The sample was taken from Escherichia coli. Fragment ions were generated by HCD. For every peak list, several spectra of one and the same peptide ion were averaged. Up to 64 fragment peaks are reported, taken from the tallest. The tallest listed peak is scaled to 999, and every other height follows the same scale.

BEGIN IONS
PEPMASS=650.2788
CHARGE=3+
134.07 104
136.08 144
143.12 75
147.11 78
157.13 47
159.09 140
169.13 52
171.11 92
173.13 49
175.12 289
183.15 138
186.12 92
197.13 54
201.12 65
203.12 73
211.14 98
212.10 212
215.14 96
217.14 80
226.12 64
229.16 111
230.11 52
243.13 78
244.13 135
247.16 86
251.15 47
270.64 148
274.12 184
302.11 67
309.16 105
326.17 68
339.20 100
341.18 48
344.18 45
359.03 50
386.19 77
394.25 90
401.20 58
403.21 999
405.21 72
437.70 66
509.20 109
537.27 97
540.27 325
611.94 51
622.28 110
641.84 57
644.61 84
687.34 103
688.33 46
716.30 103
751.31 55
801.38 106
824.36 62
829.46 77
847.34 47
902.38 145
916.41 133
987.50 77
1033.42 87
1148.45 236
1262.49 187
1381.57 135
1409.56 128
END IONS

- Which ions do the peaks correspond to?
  {"159.09": "imm W", "175.12": "y1", "270.64": "y4^2", "274.12": "a2", "302.11": "b2", "344.18": "y5^2", "386.19": "y3-NH3", "401.20": "y6^2", "403.21": "y3", "540.27": "y4", "611.94": "y13^3", "644.61": "precursor-NH3^3", "687.34": "y5", "716.30": "b5", "801.38": "y6", "824.36": "y12^2", "902.38": "b6", "916.41": "y7", "1033.42": "b7", "1148.45": "b8", "1262.49": "b9", "1381.57": "a10", "1409.56": "b10"}

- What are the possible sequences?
  DWEREWMDNFHPMR
How sure: firm